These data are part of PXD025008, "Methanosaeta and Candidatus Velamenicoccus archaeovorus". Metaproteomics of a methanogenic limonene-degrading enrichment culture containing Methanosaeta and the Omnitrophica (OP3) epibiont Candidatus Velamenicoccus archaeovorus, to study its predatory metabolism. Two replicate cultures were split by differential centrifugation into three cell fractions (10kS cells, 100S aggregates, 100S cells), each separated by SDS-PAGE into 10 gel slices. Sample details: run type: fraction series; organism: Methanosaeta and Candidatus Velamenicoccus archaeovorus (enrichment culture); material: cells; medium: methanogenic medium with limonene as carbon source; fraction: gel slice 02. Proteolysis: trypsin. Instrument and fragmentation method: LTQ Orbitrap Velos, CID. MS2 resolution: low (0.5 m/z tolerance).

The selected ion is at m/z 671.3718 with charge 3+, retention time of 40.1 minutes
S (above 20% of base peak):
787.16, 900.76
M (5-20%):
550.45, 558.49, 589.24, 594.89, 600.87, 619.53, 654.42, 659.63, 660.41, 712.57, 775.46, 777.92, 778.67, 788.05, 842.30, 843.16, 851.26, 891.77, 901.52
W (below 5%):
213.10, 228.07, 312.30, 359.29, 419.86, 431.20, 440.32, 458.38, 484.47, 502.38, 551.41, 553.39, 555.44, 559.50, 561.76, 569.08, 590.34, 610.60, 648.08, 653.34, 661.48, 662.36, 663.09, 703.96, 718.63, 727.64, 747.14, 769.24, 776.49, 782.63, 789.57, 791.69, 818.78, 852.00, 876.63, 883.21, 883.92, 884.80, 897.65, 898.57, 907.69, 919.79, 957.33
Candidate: VIVQPEKINDTDTTVLAR
Confidence: 99%
Chemical formula: C87H150N24O30
Precursor mass error: -0.7 ppm
Bond coverage: 8 of 17
Peak annotations:
213.10,b2+
312.30,b3+
359.29,y3+
458.38,y4+
553.39,y10++
594.89,y16-H2O+++
600.87,y16+++ or y11-H2O++
619.53,b11++
775.46,y7+
787.16,y14++
842.30,y15-H2O++ or y15-NH3++
851.26,y15++
876.63,y8+
900.76,y16++
907.69,b8+